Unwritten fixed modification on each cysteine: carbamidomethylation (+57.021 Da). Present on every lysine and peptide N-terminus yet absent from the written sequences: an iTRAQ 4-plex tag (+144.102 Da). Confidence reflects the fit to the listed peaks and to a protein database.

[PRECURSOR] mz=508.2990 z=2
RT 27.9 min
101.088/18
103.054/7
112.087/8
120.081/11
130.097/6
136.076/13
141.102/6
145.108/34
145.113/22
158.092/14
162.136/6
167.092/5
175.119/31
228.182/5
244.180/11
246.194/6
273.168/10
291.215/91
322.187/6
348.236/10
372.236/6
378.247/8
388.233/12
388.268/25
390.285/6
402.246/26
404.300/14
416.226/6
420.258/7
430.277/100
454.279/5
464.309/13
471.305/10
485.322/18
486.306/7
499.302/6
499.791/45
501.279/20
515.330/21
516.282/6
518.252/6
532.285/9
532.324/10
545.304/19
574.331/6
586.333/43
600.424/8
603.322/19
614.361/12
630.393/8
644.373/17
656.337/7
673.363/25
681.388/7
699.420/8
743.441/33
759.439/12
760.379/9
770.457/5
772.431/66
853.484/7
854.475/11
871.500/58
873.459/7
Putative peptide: VVQDLAAR
Reliability: 90%
Calculated mass: 1014.5944 Da | Precursor mass error: -10.8 ppm | Backbone bonds with an ion: 7 of 7 | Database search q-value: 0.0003 | Residues the ladder does not order: none
Matched peaks: 430.28 -> y4, 772.43 -> y7, 499.79 -> precursor-NH3 2+, 586.33 -> b4, 145.11 -> intact tag, 175.12 -> y1, 673.36 -> y6, 545.30 -> y5, 158.09 -> y1-NH3, 244.18 -> b1, 471.31 -> b3, 699.42 -> b5, 112.09 -> immonium R-NH3, 656.34 -> y6-NH3, 499.30 -> precursor-H2O 2+, 454.28 -> b3-NH3, 770.46 -> b6

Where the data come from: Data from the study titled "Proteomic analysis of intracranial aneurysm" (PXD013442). The biological source of the sample is Homo sapiens. Sample details: material: brain vessel tissue; groups in itraq mix: control and three intracranial aneurysm subgroups (pooled). The protease here was trypsin. Acquisition: HCD on LTQ Orbitrap.